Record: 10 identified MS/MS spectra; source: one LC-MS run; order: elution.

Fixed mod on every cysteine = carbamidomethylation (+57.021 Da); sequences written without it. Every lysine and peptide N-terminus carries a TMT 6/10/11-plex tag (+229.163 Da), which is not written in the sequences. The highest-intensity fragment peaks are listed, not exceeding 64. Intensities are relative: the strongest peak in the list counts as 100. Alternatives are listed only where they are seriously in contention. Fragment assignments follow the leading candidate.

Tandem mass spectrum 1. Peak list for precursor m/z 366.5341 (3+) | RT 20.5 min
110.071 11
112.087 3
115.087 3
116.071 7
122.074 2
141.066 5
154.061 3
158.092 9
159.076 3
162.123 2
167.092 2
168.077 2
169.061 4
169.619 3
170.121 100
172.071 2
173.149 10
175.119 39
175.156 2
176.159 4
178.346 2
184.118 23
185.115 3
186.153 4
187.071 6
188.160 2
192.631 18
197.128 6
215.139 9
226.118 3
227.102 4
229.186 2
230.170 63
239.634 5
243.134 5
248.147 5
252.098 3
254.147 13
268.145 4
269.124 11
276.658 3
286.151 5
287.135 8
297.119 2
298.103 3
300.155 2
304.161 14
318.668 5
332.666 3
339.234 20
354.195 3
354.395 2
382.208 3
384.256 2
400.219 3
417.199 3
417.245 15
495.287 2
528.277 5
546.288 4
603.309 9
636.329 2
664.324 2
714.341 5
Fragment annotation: 175.119 -> y1 | 304.161 -> y2 | 417.245 -> y3 | 546.288 -> y4 | 603.309 -> y5 | 184.118 -> b1²⁺ | 495.287 -> b2 | 248.147 -> b2²⁺ | 276.658 -> b3²⁺ | 158.092 -> y1-NH3 | 286.151 -> y2-H2O | 287.135 -> y2-NH3 | 400.219 -> y3-NH3 | 528.277 -> y4-H2O | 714.341 -> y6-NH3 | 239.634 -> b2-NH3²⁺ | 268.145 -> b3-NH3²⁺ | 664.324 -> b4-NH3 | 332.666 -> b4-NH3²⁺ | 339.234 -> a1 | 300.155 -> internal-GEL | 110.071 -> imm. H | 112.087 -> imm. R-NH3 | 230.170 -> tag ion
Possible identities:
  HQGELER - 99%

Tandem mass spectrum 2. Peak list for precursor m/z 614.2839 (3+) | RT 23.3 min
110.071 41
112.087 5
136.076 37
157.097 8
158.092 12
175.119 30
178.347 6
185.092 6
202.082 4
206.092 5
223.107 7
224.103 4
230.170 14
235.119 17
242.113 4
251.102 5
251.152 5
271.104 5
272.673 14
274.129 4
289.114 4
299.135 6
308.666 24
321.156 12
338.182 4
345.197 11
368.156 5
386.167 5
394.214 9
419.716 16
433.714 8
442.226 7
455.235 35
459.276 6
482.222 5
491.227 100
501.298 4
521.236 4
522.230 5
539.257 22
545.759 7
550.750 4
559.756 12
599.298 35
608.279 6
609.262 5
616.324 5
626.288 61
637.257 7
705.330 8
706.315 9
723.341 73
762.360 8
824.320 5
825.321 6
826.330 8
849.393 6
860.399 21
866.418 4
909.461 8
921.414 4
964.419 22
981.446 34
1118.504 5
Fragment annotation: 175.119 -> y1 | 338.182 -> y2 | 539.257 -> y5 | 626.288 -> y6 | 723.341 -> y7 | 860.399 -> y8 | 345.197 -> b1 | 501.298 -> b2 | 251.152 -> b2²⁺ | 616.324 -> b3 | 308.666 -> b3²⁺ | 866.418 -> b5 | 433.714 -> b5²⁺ | 981.446 -> b6 | 491.227 -> b6²⁺ | 1118.504 -> b7 | 559.756 -> b7²⁺ | 608.279 -> b8²⁺ | 158.092 -> y1-NH3 | 321.156 -> y2-NH3 | 522.230 -> y5-NH3 | 609.262 -> y6-NH3 | 705.330 -> y7-H2O | 706.315 -> y7-NH3 | 599.298 -> b3-NH3 | 762.360 -> b4-NH3 | 849.393 -> b5-NH3 | 964.419 -> b6-NH3 | 482.222 -> b6-H2O²⁺ | 550.750 -> b7-H2O²⁺ | 157.097 -> internal-PS-CO | 185.092 -> internal-PS | 202.082 -> internal-SGG | 223.107 -> internal-YS-CO | 224.103 -> internal-PSG-H2O | 235.119 -> internal-HP | 242.113 -> internal-PSG | 251.102 -> internal-YS | 289.114 -> internal-SGGS | 299.135 -> internal-PSGG | 386.167 -> internal-PSGGS | 110.071 -> imm. H | 112.087 -> imm. R-NH3 | 136.076 -> imm. Y | 230.170 -> tag ion
Possible identities:
  DRDYSDHPSGGSYR - 99%

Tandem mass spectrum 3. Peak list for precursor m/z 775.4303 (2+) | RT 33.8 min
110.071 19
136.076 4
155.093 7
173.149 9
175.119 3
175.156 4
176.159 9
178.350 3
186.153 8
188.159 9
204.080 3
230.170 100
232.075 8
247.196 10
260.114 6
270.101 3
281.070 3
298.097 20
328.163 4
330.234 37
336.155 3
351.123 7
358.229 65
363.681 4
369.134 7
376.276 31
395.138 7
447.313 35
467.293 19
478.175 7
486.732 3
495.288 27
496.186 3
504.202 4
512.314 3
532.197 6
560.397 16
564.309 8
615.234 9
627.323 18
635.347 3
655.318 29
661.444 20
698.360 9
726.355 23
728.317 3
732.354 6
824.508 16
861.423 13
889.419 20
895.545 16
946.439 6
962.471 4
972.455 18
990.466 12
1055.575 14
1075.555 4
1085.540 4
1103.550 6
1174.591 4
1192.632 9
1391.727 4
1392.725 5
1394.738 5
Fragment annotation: 376.276 -> y1 | 447.313 -> y2 | 560.397 -> y3 | 661.444 -> y4 | 824.508 -> y5 | 895.545 -> y6 | 1055.575 -> y7 | 1192.632 -> y8 | 358.229 -> b1 | 495.288 -> b2 | 655.318 -> b3 | 726.355 -> b4 | 363.681 -> b4²⁺ | 889.419 -> b5 | 990.466 -> b6 | 1103.550 -> b7 | 1174.591 -> b8 | 972.455 -> b6-H2O | 486.732 -> b6-H2O²⁺ | 1085.540 -> b7-H2O | 330.234 -> a1 | 467.293 -> a2 | 627.323 -> a3 | 698.360 -> a4 | 861.423 -> a5 | 962.471 -> a6 | 1075.555 -> a7 | 204.080 -> internal-CA-CO | 232.075 -> internal-CA | 270.101 -> internal-HC-CO | 298.097 -> internal-HC | 336.155 -> internal-AYT | 369.134 -> internal-HCA | 395.138 -> internal-CAY | 496.186 -> internal-CAYT | 532.197 -> internal-HCAY | 110.071 -> imm. H | 136.076 -> imm. Y | 230.170 -> tag ion
Possible identities:
  QHCAYTIAK - 99%

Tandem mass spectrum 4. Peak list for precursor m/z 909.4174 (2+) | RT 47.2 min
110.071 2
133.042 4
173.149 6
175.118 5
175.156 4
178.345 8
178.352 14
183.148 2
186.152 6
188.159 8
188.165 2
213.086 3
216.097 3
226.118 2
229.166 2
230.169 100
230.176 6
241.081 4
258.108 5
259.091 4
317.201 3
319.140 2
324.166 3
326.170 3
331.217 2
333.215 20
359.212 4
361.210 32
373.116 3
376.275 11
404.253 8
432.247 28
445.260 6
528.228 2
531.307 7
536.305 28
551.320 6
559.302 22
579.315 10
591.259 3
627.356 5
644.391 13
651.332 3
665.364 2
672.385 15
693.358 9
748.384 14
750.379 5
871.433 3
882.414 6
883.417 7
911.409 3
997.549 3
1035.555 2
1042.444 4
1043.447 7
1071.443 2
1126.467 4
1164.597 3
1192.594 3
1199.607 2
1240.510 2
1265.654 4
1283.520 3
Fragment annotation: 376.275 -> y1 | 536.305 -> y2 | 651.332 -> y3 | 748.384 -> y4 | 361.210 -> b1 | 432.247 -> b2 | 579.315 -> b3 | 693.358 -> b4 | 750.379 -> b5 | 333.215 -> a1 | 404.253 -> a2 | 551.320 -> a3 | 665.364 -> a4 | 319.140 -> internal-FNG | 373.116 -> internal-CPD | 133.042 -> imm. C(cam) | 230.169 -> tag ion
Possible identities:
  MAFNGCCPDCK - 90%

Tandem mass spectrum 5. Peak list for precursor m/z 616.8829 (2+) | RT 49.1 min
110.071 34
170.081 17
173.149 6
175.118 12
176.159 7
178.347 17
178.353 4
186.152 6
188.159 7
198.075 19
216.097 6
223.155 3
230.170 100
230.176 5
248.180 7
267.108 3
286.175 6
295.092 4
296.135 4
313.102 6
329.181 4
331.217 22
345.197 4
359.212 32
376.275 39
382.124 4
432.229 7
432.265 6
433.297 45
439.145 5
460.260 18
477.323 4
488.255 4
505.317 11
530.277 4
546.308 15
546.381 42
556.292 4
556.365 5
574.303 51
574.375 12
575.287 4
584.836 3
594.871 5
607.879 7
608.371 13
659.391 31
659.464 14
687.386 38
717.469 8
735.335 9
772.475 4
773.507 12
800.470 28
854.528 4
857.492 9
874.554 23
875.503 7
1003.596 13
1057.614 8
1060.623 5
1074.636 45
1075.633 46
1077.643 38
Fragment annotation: 376.275 -> y1 | 433.297 -> y2 | 546.381 -> y3 | 773.507 -> y5 | 874.554 -> y6 | 359.212 -> b1 | 460.260 -> b2 | 687.386 -> b4 | 800.470 -> b5 | 857.492 -> b6 | 331.217 -> a1 | 432.265 -> a2 | 659.391 -> a4 | 772.475 -> a5 | 607.879 -> parent-H2O²⁺ | 608.371 -> parent-NH3²⁺ | 329.181 -> internal-TQV | 230.170 -> tag ion
Possible identities:
  ETQVLGK - 85%
  other - 15%
Protein's organism: Homo sapiens

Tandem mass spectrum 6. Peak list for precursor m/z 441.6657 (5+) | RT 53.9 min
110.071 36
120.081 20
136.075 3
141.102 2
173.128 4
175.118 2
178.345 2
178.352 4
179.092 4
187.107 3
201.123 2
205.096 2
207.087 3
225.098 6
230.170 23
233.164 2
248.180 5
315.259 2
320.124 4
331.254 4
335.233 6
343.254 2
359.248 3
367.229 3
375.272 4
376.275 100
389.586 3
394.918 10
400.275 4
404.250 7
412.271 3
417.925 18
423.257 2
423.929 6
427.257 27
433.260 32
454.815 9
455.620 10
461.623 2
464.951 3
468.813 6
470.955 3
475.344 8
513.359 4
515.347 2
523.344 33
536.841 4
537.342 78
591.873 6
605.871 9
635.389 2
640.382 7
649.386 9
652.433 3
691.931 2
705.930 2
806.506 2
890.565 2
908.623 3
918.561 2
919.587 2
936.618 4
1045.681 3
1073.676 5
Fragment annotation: 376.275 -> y1 | 475.344 -> y2 | 343.254 -> b1 | 400.275 -> b2 | 513.359 -> b3 | 335.233 -> b4²⁺ | 412.271 -> b6²⁺ | 936.618 -> b7 | 468.813 -> b7²⁺ | 1073.676 -> b8 | 537.342 -> b8²⁺ | 605.871 -> b9²⁺ | 404.250 -> b9³⁺ | 649.386 -> b10²⁺ | 433.260 -> b10³⁺ | 705.930 -> b11²⁺ | 470.955 -> b11³⁺ | 359.248 -> y1-NH3 | 652.433 -> b4-NH3 | 806.506 -> b6-NH3 | 919.587 -> b7-NH3 | 640.382 -> b10-H2O²⁺ | 315.259 -> a1 | 908.623 -> a7 | 1045.681 -> a8 | 173.128 -> internal-SL-CO | 201.123 -> internal-SL | 205.096 -> internal-FG | 207.087 -> internal-HS-H2O | 225.098 -> internal-HS | 320.124 -> internal-FGD | 110.071 -> imm. H | 120.081 -> imm. F | 230.170 -> tag ion
Possible identities:
  LGLRPGIHHSLFGDVK - 99%

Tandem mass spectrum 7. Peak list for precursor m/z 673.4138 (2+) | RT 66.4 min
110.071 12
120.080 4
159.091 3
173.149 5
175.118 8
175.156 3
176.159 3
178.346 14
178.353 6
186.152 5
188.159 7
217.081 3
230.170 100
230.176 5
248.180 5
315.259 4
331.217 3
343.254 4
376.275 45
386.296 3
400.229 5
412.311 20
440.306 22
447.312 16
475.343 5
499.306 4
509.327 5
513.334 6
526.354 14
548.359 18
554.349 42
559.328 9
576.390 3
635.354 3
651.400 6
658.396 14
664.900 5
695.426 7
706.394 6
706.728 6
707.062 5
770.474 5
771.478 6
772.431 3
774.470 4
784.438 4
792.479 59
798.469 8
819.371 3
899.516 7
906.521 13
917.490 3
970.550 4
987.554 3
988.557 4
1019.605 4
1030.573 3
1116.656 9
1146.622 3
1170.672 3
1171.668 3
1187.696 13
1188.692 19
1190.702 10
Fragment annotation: 376.275 -> y1 | 447.312 -> y2 | 548.359 -> y3 | 695.426 -> y4 | 792.479 -> y5 | 906.521 -> y6 | 1019.605 -> y7 | 440.306 -> b2 | 554.349 -> b3 | 651.400 -> b4 | 798.469 -> b5 | 899.516 -> b6 | 970.550 -> b7 | 774.470 -> y5-H2O | 412.311 -> a2 | 526.354 -> a3 | 770.474 -> a5 | 664.900 -> parent-NH3²⁺ | 120.080 -> imm. F | 230.170 -> tag ion
Possible identities:
  PLNPFTAK - 90%

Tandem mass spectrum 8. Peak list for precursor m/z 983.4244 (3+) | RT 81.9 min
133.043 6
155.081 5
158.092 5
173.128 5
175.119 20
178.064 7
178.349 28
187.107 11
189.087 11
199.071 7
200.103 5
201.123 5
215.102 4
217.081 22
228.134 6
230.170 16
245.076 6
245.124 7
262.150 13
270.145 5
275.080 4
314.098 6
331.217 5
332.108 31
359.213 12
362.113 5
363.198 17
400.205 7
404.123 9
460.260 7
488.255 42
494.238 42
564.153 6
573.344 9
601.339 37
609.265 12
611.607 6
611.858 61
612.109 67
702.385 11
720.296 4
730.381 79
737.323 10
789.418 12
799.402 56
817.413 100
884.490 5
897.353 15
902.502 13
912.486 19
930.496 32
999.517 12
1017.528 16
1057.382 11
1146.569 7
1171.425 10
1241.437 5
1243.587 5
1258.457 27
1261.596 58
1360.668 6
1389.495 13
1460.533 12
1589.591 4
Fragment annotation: 175.119 -> y1 | 262.150 -> y2 | 363.198 -> y3 | 494.238 -> y4 | 609.265 -> y5 | 737.323 -> y6 | 897.353 -> y7 | 1057.382 -> y8 | 1171.425 -> y9 | 1258.457 -> y10 | 1389.495 -> y11 | 1460.533 -> y12 | 359.213 -> b1 | 488.255 -> b2 | 601.339 -> b3 | 730.381 -> b4 | 817.413 -> b5 | 930.496 -> b6 | 1017.528 -> b7 | 1146.569 -> b8 | 1261.596 -> b9 | 1360.668 -> b10 | 158.092 -> y1-NH3 | 245.124 -> y2-NH3 | 720.296 -> y6-NH3 | 1241.437 -> y10-NH3 | 799.402 -> b5-H2O | 912.486 -> b6-H2O | 999.517 -> b7-H2O | 1243.587 -> b9-H2O | 331.217 -> a1 | 460.260 -> a2 | 573.344 -> a3 | 702.385 -> a4 | 789.418 -> a5 | 902.502 -> a6 | 173.128 -> internal-SI-CO | 187.107 -> internal-DV-CO | 189.087 -> internal-TS | 199.071 -> internal-ES-H2O | 200.103 -> internal-QA | 201.123 -> internal-SI | 215.102 -> internal-DV | 217.081 -> internal-ES | 228.134 -> internal-VQ | 245.076 -> internal-ED | 275.080 -> internal-NC | 314.098 -> internal-SED-H2O | 332.108 -> internal-SED | 362.113 -> internal-SNC | 404.123 -> internal-CQD | 564.153 -> internal-CCQD | 133.043 -> imm. C(cam) | 230.170 -> tag ion
Possible identities:
  EELESISEDVQAMSNCCQDMTSR - 99%
Protein's organism: Homo sapiens

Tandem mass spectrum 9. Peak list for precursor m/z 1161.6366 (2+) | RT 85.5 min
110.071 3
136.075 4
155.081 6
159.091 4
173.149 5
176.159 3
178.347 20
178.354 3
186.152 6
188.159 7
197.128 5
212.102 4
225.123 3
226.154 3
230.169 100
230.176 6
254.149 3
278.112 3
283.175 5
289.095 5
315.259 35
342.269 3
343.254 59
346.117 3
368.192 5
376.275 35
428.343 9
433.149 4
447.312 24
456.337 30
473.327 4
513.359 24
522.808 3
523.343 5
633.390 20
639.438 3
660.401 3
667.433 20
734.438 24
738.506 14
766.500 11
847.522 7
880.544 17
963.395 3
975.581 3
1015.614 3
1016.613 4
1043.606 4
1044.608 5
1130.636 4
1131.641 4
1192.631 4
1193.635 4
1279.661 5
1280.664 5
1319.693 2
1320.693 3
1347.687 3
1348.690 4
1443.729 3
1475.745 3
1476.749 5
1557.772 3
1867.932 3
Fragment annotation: 376.275 -> y1 | 447.312 -> y2 | 633.390 -> y3 | 734.438 -> y4 | 847.522 -> y5 | 975.581 -> y6 | 1192.631 -> y8 | 1279.661 -> y9 | 343.254 -> b1 | 456.337 -> b2 | 513.359 -> b3 | 667.433 -> b5 | 766.500 -> b6 | 880.544 -> b7 | 1043.606 -> b8 | 1130.636 -> b9 | 1347.687 -> b11 | 1475.745 -> b12 | 315.259 -> a1 | 428.343 -> a2 | 639.438 -> a5 | 738.506 -> a6 | 1015.614 -> a8 | 1319.693 -> a11 | 155.081 -> internal-GP | 212.102 -> internal-GPG | 254.149 -> internal-PGV | 278.112 -> internal-NY | 289.095 -> internal-CQ | 346.117 -> internal-GCQ | 368.192 -> internal-PGVN | 433.149 -> internal-SGCQ | 136.075 -> imm. Y | 159.091 -> imm. W | 230.169 -> tag ion | 1044.608 -> b8 M+1 | 1131.641 -> b9 M+1 | 1193.635 -> y8 M+1 | 1280.664 -> y9 M+1 | 1320.693 -> a11 M+1 | 1348.690 -> b11 M+1 | 1476.749 -> b12 M+1
Possible identities:
  LLGPGVNYSGCQITWAK - 99%

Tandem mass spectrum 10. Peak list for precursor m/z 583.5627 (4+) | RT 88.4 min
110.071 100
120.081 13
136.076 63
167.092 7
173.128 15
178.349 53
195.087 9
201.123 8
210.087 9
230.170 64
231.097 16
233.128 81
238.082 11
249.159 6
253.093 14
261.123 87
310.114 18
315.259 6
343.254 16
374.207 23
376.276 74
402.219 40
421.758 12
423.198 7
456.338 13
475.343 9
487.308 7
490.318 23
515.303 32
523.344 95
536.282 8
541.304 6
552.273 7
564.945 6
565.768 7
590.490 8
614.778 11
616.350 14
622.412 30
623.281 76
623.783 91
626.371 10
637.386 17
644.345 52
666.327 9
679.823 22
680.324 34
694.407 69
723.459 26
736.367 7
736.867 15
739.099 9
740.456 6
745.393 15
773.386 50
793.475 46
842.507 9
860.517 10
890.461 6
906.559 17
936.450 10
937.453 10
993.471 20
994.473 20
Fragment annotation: 376.276 -> y1 | 523.344 -> y2 | 622.412 -> y3 | 723.459 -> y4 | 860.517 -> y5 | 487.308 -> y6²⁺ | 402.219 -> b2 | 515.303 -> b3 | 644.345 -> b4 | 773.386 -> b5 | 936.450 -> b6 | 993.471 -> b7 | 565.768 -> b8²⁺ | 623.281 -> b9²⁺ | 679.823 -> b10²⁺ | 736.367 -> b11²⁺ | 842.507 -> y5-H2O | 421.758 -> y5-H2O²⁺ | 616.350 -> a4 | 745.393 -> a5 | 167.092 -> internal-GH-CO | 173.128 -> internal-TV-CO | 195.087 -> internal-GH | 201.123 -> internal-TV | 253.093 -> internal-HD | 310.114 -> internal-GHD | 423.198 -> internal-GHDL | 110.071 -> imm. H | 120.081 -> imm. F | 136.076 -> imm. Y | 230.170 -> tag ion | 623.783 -> b9²⁺ M+1 | 680.324 -> b10²⁺ M+1 | 937.453 -> b6 M+1 | 994.473 -> b7 M+1
Possible identities:
  GDLEEYGHDLLHTVFK - 99%
Protein's organism: Mus musculus

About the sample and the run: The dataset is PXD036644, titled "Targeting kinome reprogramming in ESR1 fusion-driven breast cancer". Organisms in this study: Homo sapiens and Mus musculus. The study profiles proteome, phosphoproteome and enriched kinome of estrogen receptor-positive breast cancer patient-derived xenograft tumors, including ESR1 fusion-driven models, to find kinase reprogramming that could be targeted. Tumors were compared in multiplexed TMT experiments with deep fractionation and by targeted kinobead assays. The protein sample was treated with trypsin for digestion. The instrument was LTQ Orbitrap, and the fragmentation method was HCD.